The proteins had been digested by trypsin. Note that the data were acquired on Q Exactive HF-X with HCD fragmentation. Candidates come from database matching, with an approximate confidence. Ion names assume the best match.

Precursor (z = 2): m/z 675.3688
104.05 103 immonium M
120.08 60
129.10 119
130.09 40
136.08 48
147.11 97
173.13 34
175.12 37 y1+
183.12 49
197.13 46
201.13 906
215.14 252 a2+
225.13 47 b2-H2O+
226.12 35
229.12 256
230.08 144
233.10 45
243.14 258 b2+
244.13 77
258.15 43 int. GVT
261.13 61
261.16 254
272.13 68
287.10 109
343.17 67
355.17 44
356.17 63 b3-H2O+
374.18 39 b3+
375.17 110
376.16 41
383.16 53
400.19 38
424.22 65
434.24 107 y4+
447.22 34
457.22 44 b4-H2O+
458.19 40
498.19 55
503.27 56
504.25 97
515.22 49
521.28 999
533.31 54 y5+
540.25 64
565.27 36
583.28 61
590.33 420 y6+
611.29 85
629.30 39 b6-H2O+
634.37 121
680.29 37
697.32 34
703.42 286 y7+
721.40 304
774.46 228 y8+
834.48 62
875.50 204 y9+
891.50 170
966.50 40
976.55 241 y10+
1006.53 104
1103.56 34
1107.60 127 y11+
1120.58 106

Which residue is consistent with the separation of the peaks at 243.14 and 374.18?
For a gap of 131.04, the match is methionine (M), with residue mass 131.04.

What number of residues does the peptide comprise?
A total of 13 residues.

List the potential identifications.
ELMTTALGVTTGR
Confidence in the match: firm, 99%
Runners-up: -